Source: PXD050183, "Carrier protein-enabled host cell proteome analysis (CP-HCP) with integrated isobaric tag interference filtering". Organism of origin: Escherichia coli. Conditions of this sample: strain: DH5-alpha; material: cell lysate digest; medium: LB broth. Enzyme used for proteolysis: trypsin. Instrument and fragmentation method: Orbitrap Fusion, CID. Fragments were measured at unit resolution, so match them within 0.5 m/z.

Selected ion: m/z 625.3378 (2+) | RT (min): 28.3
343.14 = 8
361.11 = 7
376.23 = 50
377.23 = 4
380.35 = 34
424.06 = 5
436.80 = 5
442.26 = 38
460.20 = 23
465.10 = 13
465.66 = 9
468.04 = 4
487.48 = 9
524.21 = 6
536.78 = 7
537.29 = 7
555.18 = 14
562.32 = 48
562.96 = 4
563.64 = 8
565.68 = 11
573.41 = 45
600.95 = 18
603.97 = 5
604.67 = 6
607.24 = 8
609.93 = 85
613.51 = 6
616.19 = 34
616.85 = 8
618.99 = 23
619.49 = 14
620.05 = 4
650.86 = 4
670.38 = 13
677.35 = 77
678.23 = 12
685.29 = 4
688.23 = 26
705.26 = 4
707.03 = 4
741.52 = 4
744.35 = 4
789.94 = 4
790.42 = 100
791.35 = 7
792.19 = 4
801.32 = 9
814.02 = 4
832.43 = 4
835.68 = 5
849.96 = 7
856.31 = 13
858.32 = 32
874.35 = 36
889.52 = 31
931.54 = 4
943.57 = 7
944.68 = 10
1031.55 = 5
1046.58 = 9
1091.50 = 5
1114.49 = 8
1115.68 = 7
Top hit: DSGTVLDWK[TMT6plex]
Conf.: 0.99
Modified residues: a TMT 6/10/11-plex tag on K9; Calculated mass: 1248.6553 Da; Intensity explained: 51%; Bonds covered: 5 of 8; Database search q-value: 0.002; Source protein: Thymidine phosphorylase (deoA, Q8XB35); Protein positions: 65-73; Organism: Escherichia coli
Peak labels: 376.23 y1, 562.32 y2, 677.35 y3, 790.42 y4, 889.52 y5, 361.11 b4, 460.20 b5, 688.23 b7, 874.35 b8, 343.14 b4-H2O, 442.26 b5-H2O, 555.18 b6-H2O, 856.31 b8-H2O, 616.19 p-H2O²⁺, 377.23 y1 isotope, 678.23 y3 isotope, 791.35 y4 isotope